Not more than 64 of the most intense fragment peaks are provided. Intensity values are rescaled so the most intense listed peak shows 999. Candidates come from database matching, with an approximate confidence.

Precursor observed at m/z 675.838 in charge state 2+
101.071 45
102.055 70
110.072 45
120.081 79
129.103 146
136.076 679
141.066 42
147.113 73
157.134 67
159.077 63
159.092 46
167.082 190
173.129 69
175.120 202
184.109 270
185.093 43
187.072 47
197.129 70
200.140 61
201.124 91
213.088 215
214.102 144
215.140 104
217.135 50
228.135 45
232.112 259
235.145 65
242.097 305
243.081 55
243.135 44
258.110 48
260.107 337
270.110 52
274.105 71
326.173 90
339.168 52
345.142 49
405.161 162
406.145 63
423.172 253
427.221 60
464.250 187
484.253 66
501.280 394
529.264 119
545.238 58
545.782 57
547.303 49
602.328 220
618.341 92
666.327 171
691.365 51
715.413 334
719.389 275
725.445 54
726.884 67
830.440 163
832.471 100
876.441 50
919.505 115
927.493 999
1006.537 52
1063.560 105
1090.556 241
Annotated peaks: {"E immonium": 102.055, "b2-H2O": 141.066, "b2": 159.077, "y1": 175.120, "b3-H2O": 270.110, "b4": 345.142, "y4": 547.303, "y5": 618.341, "y6": 719.389, "y7": 832.471, "y8": 919.505, "y9": 1006.537, "y10": 1063.560}
Peptide call: ASEGSSITAC(cam)VLR
Probability correct: 90%
Modified residues: carbamidomethylation on C10
Matched intensity: 14%
Bond coverage: 9 of 12
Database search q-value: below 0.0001
Order taken from the database: A1-S2, C10-L12
Probably mixed in: QMYPDLTPTQR (2+), giving b2 260.107, b3 423.172, y4 501.280, y5 602.328, y6 715.413, y7 830.440, y8 927.493, y9 1090.556

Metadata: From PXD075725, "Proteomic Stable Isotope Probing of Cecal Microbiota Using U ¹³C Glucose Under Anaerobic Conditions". Conditions of this sample: organism: mouse cecal microbiota; treatment: 100% U-13C glucose labelling; medium: deoxygenated M9 medium with 0.3 g/L sodium thioglycolate; setting: anaerobic incubation. Protein digestion was performed with trypsin. Mass spectrometer Orbitrap Fusion Lumos, fragmentation HCD.